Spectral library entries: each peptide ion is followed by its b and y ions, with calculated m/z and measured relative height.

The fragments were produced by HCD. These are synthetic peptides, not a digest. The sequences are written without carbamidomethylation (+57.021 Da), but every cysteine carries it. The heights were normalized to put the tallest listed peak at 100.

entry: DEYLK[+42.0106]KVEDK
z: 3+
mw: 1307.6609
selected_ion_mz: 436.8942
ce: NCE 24
mz: [147.113, 245.077, 262.140, 309.676, 391.182, 394.729, 408.140, 451.271, 490.251, 532.803, 597.324, 618.346, 788.451, 901.535, 918.493]
intensity: [6, 21, 8, 3, 3, 18, 2, 39, 5, 100, 4, 7, 10, 2, 2]
label: ["y1", "b2", "y2", "y5^2", "y3", "y6^2", "b3", "y7^2", "y4", "y8^2", "y9^2", "y5", "y6", "y7", "b7"]

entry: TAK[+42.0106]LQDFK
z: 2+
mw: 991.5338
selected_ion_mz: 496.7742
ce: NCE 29
mz: [147.113, 173.092, 294.181, 343.198, 409.208, 410.732, 446.250, 456.282, 537.267, 584.340, 650.351, 699.367, 820.456, 891.493]
intensity: [15, 38, 54, 43, 20, 31, 15, 7, 30, 1, 84, 4, 100, 18]
label: ["y1", "b2", "y2", "b3", "y3", "y6^2", "y7^2", "b4", "y4", "b5", "y5", "b6", "y6", "y7"]

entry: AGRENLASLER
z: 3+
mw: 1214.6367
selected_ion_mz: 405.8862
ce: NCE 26
mz: [175.119, 209.126, 252.642, 264.630, 285.167, 288.161, 304.162, 321.172, 356.690, 414.210, 417.246, 504.278, 528.253, 572.807, 575.315, 641.337, 712.374, 799.406]
intensity: [8, 1, 2, 2, 2, 1, 11, 7, 1, 2, 13, 100, 26, 4, 36, 30, 5, 1]
label: ["y1", "y3^2", "y4^2", "b5^2", "b3", "y5^2", "y2", "b6^2", "b7^2", "b4", "y3", "y4", "b5", "y10^2", "y5", "b6", "b7", "b8"]